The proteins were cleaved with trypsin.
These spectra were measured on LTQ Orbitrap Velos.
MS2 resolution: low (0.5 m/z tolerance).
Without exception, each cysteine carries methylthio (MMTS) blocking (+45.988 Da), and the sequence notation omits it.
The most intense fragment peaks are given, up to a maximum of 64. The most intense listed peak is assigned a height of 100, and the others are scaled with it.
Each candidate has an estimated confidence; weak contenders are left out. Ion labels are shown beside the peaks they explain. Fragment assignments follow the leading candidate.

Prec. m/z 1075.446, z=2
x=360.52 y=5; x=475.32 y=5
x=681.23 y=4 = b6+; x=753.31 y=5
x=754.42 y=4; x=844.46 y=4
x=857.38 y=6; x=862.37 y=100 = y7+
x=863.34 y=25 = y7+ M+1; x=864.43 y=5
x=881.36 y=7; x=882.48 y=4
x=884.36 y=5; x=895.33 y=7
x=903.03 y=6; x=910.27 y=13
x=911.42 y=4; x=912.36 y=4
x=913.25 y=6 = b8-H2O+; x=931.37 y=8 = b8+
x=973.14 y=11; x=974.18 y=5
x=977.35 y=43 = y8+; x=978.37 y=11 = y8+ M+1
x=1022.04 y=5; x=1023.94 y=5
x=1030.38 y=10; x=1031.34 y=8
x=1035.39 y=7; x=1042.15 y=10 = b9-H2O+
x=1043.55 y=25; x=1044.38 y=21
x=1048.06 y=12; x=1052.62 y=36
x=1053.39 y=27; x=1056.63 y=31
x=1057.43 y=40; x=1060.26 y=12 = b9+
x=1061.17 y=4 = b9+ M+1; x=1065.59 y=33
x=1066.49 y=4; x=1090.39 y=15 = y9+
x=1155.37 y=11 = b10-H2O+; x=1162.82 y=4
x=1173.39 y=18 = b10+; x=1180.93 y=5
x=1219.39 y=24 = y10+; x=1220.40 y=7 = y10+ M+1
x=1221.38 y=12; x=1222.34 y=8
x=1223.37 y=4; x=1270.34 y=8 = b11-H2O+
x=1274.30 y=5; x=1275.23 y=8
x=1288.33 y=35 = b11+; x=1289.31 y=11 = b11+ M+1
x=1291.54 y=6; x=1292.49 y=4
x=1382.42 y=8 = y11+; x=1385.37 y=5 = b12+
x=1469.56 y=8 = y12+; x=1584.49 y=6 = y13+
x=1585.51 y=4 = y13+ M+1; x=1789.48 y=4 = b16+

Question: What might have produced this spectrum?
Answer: EASDYDSYELDPSTESWR
Reliability: 0.99

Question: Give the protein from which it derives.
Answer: F-actin-capping protein subunit alpha (BEMITA_LOCUS1197, A0A9P0A063), residues 105 to 122.

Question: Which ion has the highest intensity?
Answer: The identity of the m/z 862.37 peak is y7+: the last 7 residues (PSTESWR), charge 1+.

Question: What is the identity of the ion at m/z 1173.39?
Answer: m/z 1173.39: b10+, the first 10 residues (EASDYDSYEL), charge 1+.

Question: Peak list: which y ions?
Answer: y7, y8, y9, y10, y11, y12 and y13.